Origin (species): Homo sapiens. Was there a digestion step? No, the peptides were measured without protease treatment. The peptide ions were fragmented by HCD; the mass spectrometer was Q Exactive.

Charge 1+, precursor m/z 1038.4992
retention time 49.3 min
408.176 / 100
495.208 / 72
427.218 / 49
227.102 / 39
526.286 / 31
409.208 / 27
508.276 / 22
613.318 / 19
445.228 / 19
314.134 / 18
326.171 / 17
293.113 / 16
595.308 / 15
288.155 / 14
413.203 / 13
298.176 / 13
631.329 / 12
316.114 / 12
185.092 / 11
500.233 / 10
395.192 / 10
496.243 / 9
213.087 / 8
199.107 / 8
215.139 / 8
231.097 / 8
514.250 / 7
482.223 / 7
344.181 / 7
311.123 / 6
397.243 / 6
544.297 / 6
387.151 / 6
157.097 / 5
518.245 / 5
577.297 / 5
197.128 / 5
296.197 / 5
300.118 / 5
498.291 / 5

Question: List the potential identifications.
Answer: ETITVSPEY, firm

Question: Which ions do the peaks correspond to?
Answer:
| m/z | ion |
|---|---|
| 157.10 | int. SP-CO |
| 185.09 | int. SP |
| 197.13 | int. TI-H2O |
| 199.11 | int. PE-CO |
| 215.14 | int. TI |
| 227.10 | int. PE |
| 231.10 | b(2) |
| 288.16 | int. TVS |
| 293.11 | y(2)-H2O |
| 311.12 | y(2) |
| 314.13 | int. SPE |
| 344.18 | b(3) |
| 408.18 | y(3) |
| 413.20 | int. VSPE |
| 427.22 | b(4)-H2O |
| 445.23 | b(4) |
| 495.21 | y(4) |
| 526.29 | b(5)-H2O |
| 544.30 | b(5) |
| 613.32 | b(6)-H2O |
| 631.33 | b(6) |

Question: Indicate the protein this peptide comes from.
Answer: Heat shock 70 kDa protein 13 (HSPA13, P48723), residues 138 to 146.

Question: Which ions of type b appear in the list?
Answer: b2, b3, b4, b5 and b6.